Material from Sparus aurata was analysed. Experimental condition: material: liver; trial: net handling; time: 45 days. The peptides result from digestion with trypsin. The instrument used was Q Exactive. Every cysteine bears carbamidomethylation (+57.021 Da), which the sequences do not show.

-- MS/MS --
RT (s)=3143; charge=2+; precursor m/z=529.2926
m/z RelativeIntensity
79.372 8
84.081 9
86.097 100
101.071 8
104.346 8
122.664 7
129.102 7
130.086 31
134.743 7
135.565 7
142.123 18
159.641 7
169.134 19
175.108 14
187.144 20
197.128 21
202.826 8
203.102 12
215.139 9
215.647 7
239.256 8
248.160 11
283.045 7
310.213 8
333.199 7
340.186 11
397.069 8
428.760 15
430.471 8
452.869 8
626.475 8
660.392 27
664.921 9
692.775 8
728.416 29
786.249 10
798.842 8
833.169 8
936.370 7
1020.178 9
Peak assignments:
y(6)	728.416
b(2) +IT	215.139
y(1)-H2O	129.102
y(1)-NH3	130.086
b(2)-H2O	197.128
a(2)	187.144
int PEI	340.186
immonium K-NH3	84.081
immonium L/I	86.097
Candidate sequences:
1) ITDPEILEK 0.90
PTMs: none | Calculated mass: 1056.5703 Da | Intensity explained: 44% | Cleavages seen: 2 of 8 | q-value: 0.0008 | Protein: 5-oxoprolinase, ATP-hydrolysing (OPLAH, A0A671WEW8) | Taxon: Sparus aurata | Residues the ladder does not order: I1-T2, P4-K9